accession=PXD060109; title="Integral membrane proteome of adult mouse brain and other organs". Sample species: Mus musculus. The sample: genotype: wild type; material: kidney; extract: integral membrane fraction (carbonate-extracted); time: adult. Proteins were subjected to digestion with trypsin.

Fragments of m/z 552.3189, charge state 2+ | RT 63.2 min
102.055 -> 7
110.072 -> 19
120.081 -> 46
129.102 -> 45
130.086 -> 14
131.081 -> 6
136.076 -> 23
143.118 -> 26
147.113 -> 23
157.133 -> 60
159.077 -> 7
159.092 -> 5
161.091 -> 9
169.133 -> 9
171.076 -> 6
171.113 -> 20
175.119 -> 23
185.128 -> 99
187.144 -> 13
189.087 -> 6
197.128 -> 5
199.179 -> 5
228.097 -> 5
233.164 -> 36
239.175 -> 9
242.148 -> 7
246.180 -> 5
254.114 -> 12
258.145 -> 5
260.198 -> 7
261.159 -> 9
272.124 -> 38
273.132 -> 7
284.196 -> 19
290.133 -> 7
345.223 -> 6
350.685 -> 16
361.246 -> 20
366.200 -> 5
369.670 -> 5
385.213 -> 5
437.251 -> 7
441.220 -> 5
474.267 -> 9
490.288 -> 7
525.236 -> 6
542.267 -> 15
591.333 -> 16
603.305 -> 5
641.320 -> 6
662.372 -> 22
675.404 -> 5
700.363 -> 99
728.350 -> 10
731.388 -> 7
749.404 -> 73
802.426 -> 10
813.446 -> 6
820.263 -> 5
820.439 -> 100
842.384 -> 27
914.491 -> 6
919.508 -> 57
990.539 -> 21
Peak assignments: y1 (147.113) | y2 (260.198) | y3 (361.246) | y4 (490.288) | y5 (591.333) | y6 (662.372) | y7 (749.404) | y8 (820.439) | y9 (919.508) | y10 (990.539) | b2 (185.128) | b3 (284.196) | y1-H2O (129.102) | y1-NH3 (130.086) | y7-H2O (731.388) | y7-H2O^2 (366.200) | y8-H2O (802.426) | a2 (157.133) | internal-AS-CO (131.081) | internal-AV-CO (143.118) | internal-AS (159.077) | internal-AV (171.113) | internal-AVA (242.148) | internal-VAS (258.145) | Imm-E (102.055)
Proposed sequence: LAVASATETLK 99%
Modified residues: none; Formula: C48H86N12O17; Monoisotopic mass: 1102.6234 Da; Precursor mass error: -0.1 ppm; Matched intensity: 56%; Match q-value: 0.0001; Protein: DnaJ heat shock protein family (Hsp40) member C13 (Dnajc13, D4AFX7); Residues: 1626-1636; Taxon: Mus musculus; Order taken from the database: none